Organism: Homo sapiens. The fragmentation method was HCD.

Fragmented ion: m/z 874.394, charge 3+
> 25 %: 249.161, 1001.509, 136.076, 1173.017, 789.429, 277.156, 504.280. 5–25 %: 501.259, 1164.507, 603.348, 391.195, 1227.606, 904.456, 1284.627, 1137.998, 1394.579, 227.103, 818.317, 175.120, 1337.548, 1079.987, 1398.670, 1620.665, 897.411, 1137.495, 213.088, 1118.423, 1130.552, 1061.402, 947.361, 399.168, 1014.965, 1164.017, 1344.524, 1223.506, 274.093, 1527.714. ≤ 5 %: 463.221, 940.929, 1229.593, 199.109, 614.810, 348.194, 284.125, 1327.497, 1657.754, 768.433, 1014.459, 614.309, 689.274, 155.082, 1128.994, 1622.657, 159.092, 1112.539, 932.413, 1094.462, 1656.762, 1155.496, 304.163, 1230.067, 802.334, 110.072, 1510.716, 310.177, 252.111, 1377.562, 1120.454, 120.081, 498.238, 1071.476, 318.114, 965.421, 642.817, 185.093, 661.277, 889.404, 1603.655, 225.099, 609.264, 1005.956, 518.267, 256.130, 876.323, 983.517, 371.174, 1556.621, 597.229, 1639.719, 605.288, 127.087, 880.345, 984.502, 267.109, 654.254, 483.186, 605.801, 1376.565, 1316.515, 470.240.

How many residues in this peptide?
22 residues.

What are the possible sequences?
{"YIADMFSHEENGPEPDWVLSER": "near certain"}

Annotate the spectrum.
* 110.072 = immonium H
* 120.081 = immonium F
* 127.087 = int GP-CO
* 136.076 = immonium Y
* 155.082 = int GP
* 159.092 = immonium W
* 175.120 = y1
* 185.093 = int PD-CO
* 199.109 = int PE-CO
* 213.088 = int PD
* 225.099 = int SH
* 227.103 = int PE
* 249.161 = a2
* 267.109 = int HE
* 277.156 = b2
* 284.125 = int GPE
* 304.163 = y2
* 318.114 = int ADM
* 348.194 = b3
* 391.195 = y3
* 399.168 = int PDW
* 463.221 = b4
* 483.186 = int SHEE
* 498.238 = int PDWV
* 501.259 = y8++
* 504.280 = y4
* 603.348 = y5
* 614.309 = y10++
* 614.810 = y10++ M+1
* 642.817 = y11++
* 689.274 = b12-NH3++
* 789.429 = y6
* 897.411 = y15++
* 904.456 = y7
* 932.413 = y16-NH3++
* 940.929 = y16++
* 965.421 = b8
* 1001.509 = y8
* 1005.956 = y17-NH3++
* 1014.459 = y17++
* 1014.965 = y17++ M+1
* 1071.476 = y18-NH3++
* 1079.987 = y18++
* 1094.462 = b9
* 1112.539 = y9-H2O
* 1128.994 = y19-NH3++
* 1130.552 = y9
* 1137.495 = y19++
* 1137.998 = y19++ M+1
* 1164.017 = y20-H2O++
* 1164.507 = y20-NH3++
* 1173.017 = y20++
* 1223.506 = b10
* 1227.606 = y10
* 1284.627 = y11
* 1337.548 = b11
* 1376.565 = b12-H2O
* 1377.562 = b12-H2O M+1
* 1394.579 = b12
* 1398.670 = y12
* 1527.714 = y13
* 1603.655 = b14-NH3
* 1620.665 = b14
* 1639.719 = y14-NH3
* 1656.762 = y14
* 1657.754 = y14 M+1

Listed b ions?
b2, b3, b4, b8, b9, b10, b11, b12 and b14.

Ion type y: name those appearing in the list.
y1, y2, y3, y4, y5, y6, y7, y8, y9, y10, y11, y12, y13, y14, y15, y16, y17, y18, y19 and y20.